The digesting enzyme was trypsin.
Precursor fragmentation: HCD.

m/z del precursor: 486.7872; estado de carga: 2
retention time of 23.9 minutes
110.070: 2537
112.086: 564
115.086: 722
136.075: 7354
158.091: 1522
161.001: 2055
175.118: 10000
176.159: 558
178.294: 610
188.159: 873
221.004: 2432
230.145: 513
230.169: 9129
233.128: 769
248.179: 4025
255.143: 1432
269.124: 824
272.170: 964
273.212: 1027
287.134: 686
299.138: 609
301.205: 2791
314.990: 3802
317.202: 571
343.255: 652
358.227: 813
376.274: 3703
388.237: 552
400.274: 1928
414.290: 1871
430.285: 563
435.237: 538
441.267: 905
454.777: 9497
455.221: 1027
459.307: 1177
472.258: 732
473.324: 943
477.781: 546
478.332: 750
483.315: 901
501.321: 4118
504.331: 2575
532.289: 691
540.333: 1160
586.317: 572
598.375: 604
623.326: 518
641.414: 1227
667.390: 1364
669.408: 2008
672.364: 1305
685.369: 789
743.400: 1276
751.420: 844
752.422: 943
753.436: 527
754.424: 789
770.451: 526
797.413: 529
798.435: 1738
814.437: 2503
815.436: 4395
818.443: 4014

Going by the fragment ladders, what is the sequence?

The precursor appears at m/z 486.7872 with charge 2+; its neutral mass is 971.560 Da.

b ions in order from the N-terminus, measured from a proton (1.007):
b1 301.205: +300.198 = A with the terminal +229.16
b2 414.290: +113.085 = L/I
b3 501.321: +87.031 = S
b4 598.375: +97.054 = P
b5 669.408: +71.033 = A
Remaining mass between the last b ion and MH+ - H2O: 285.15 = possibly E + R, or V + W

Sequence with mass gaps: (tmt)-ALSPA[gap 285.15]. Any L could be I.

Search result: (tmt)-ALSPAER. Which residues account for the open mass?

285.15 = ER (calculated 285.144)
The whole peptide comes to 971.560 Da, against 971.560 measured.

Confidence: 98%
Ions assigned: 112.086 -> imm. R-NH3 | 158.091 -> y1-NH3 | 175.118 -> y1 | 230.169 -> whole tag | 273.212 -> a1 | 287.134 -> y2-NH3 | 301.205 -> b1 | 414.290 -> b2 | 455.221 -> y4-NH3 | 473.324 -> a3 | 477.781 -> prec-H2O++ | 483.315 -> b3-H2O | 501.321 -> b3 | 598.375 -> b4 | 641.414 -> a5 | 669.408 -> b5 | 672.364 -> y6